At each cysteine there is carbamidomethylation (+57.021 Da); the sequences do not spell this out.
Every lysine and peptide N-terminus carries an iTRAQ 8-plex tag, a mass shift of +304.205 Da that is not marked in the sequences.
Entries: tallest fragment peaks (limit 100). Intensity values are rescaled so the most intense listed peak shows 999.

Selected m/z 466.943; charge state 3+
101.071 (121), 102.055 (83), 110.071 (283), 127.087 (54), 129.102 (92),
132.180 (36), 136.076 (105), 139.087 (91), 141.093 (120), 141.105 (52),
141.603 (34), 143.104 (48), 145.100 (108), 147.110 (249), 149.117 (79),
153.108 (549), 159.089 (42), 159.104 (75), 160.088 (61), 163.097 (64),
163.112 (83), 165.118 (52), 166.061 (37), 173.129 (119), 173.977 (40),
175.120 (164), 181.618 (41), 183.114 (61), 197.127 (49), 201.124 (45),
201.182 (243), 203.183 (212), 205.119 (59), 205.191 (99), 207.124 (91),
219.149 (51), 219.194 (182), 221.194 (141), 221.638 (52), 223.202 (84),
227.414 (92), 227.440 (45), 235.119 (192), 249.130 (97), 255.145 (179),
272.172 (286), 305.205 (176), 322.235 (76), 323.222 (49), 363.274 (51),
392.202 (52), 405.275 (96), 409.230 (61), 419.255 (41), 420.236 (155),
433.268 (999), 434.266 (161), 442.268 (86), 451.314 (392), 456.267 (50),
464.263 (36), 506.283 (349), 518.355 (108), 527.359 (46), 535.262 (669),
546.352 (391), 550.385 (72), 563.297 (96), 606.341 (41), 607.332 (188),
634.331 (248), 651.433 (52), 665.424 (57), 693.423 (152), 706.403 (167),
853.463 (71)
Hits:
* QLFVTPHPR 0.99
Mods: only the fixed ones
Monoisotopic mass: 1397.8086 Da
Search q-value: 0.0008
Peak labels: b1 at 433.268 | b2 at 546.352 | y4 at 506.283 | y2 at 272.172 | imm. H at 110.071 | y5 at 607.332 | y2-17 at 255.145 | y6 at 706.403 | y1 at 175.120 | b3 at 693.423 | imm. Q at 101.071 | a2 at 518.355 | a1 at 405.275 | y7 at 853.463 | y3 at 409.230 | y3^2 at 205.119 | a3 at 665.424 | y3-17 at 392.202

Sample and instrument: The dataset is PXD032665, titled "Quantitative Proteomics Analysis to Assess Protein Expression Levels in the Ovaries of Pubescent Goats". Sample species: Capra hircus. Sample details: strain: Anhui white goat; material: ovary; itraq mix: prepubertal and pubertal ovaries. The proteins were cleaved with trypsin. Spectra were acquired on Q Exactive HF.